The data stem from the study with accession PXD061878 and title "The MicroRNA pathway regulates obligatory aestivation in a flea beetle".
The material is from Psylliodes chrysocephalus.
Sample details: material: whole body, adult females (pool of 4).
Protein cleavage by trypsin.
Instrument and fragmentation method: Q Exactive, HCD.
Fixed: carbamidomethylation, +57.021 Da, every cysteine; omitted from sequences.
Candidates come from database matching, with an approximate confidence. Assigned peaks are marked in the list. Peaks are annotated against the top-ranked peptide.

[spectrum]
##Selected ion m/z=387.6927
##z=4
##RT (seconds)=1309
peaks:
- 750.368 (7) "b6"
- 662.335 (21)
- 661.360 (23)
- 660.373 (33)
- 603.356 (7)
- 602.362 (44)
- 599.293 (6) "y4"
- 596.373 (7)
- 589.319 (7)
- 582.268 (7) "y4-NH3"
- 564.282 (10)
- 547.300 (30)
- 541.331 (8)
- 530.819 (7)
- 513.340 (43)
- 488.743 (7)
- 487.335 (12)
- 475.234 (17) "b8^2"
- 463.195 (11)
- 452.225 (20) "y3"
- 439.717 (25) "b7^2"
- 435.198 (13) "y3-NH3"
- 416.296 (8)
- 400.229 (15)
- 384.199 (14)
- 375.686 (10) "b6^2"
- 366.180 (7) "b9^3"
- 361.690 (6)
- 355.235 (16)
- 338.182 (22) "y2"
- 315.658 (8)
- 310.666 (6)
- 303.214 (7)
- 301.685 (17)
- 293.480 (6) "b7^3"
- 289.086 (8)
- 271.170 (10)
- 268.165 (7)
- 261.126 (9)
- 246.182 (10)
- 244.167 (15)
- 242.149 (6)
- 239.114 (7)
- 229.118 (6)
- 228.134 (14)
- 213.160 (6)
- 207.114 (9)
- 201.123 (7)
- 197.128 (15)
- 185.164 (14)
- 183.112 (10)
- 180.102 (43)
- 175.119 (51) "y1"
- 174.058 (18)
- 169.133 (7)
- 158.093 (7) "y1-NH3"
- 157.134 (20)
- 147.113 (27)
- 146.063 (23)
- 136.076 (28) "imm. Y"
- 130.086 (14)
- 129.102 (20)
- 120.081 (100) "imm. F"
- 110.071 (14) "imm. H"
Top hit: FTHLNHQAFNYR
Confidence: 99%
Monoisotopic mass: 1546.7429 Da; Mass error: -0.8 ppm; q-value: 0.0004; Source protein: Tyrosinase copper-binding domain-containing protein (PSYICH_LOCUS2862, A0A9P0CNQ5)